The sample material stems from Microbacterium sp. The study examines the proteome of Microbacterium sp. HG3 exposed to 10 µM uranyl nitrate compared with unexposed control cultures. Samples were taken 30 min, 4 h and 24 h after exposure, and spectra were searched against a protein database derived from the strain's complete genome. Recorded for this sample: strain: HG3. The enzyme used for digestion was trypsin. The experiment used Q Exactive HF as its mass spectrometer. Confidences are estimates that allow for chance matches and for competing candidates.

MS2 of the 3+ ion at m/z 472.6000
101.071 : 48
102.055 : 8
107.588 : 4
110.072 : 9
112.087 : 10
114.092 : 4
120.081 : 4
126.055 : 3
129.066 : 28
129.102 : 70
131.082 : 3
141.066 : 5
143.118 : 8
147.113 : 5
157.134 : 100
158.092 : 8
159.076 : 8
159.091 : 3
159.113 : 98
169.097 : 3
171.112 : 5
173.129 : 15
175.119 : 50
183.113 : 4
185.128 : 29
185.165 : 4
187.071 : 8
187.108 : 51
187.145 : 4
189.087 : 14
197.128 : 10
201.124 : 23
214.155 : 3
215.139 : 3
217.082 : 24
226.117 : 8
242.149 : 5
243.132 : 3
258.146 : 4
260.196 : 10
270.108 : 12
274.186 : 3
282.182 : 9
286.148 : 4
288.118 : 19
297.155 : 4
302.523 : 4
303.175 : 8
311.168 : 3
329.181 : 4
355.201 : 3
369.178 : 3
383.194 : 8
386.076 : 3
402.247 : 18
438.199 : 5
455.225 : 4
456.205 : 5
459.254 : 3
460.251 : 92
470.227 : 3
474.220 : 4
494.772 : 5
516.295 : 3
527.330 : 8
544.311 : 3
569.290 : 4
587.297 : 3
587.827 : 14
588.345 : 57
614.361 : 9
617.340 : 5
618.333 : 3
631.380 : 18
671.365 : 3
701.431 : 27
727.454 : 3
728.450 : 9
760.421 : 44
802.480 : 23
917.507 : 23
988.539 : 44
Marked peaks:
101.071: a2
112.087: Imm-R-NH3
129.066: b2
158.092: y1-NH3
175.119: y1
214.155: a3
242.149: b3
258.146: internal SVA
270.108: internal ADT-H2O
288.118: internal ADT
311.168: b4-H2O
329.181: b4
459.254: y8++
460.251: y4
494.772: y9++
544.311: y10++
587.827: y11++
588.345: y5
671.365: y13-NH3++
701.431: y6
802.480: y7
917.507: y8
988.539: y9
Putative peptide: GAISVADTIKPTSR
Est. probability: 0.99
Competing matches: none
Elemental formula: C60H106N18O21 | Theoretical neutral mass: 1414.7780 Da | Error: +0.1 ppm | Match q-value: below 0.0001 | Stretches of unproven order: G1-A2, P11-S13